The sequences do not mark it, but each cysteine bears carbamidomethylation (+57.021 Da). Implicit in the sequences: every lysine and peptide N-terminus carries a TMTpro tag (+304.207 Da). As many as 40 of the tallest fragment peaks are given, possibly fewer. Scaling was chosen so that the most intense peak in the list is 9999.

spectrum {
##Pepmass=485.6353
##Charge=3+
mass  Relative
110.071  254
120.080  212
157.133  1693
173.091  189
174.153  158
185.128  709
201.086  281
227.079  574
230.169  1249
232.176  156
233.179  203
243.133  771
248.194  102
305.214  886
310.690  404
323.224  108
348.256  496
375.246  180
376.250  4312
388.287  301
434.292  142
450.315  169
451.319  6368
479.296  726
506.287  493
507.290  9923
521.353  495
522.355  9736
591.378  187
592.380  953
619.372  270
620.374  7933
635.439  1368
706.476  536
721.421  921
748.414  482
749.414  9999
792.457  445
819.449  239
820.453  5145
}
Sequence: AMLEALAK, confident
PTMs: only the fixed ones | Chemical formula: C53[13C]14H117N11[15N]4O17S | Precursor error: +1.2 ppm | Explained intensity: 91% | Bond coverage: 7 of 7
Peaks accounted for:
mz,ion
157.133,internal AL-CO
173.091,internal EA-CO
185.128,internal AL
201.086,internal EA
243.133,internal LE
305.214,tag ion
348.256,a(1)
376.250,b(1)
434.292,y(1)-NH3
451.319,y(1)
479.296,a(2)
507.290,b(2)
522.355,y(2)
592.380,a(3)
620.374,b(3)
635.439,y(3)
706.476,y(4)
721.421,a(4)
749.414,b(4)
792.457,a(5)
820.453,b(5)

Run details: Peptides were generated by digestion with trypsin. Acquisition instrument: Orbitrap Exploris 480. The peak lists were processed by MaxQuant, which moves fragments of known charge to their 1+ m/z.